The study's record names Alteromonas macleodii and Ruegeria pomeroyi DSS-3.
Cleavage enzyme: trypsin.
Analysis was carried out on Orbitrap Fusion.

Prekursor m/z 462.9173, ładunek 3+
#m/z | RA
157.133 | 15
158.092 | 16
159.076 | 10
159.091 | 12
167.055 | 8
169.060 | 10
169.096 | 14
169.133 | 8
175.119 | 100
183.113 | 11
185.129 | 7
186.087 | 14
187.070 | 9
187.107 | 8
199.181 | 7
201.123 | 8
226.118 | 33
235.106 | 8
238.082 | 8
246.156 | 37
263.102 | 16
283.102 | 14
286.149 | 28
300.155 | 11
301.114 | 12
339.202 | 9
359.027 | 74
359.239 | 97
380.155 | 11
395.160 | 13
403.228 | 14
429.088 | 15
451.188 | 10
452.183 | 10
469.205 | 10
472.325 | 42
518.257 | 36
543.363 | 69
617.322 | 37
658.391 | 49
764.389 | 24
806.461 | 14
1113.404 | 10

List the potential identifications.
EGNPALFDALIAR, firm

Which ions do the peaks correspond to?
  175.119 y1+
  359.239 y3+
  543.363 y5+
  658.391 y6+
  472.325 y4+
  246.156 y2+
  263.102 internal FD
  158.092 y1-NH3+
  157.133 internal AL-CO
  169.096 internal PA
  283.102 b3-H2O+
  403.228 y7++
  301.114 b3+
  380.155 b4-H2O+
  300.155 internal DAL
  452.183 b5-NH3+
  169.060 b2-H2O+
  469.205 b5+
  451.188 b5-H2O+
  159.076 a2+
  187.070 b2+
  235.106 internal FD-CO
  185.129 internal AL

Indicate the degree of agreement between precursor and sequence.
Using the theoretical m/z of 462.9174, one obtains an error of -0.2 ppm.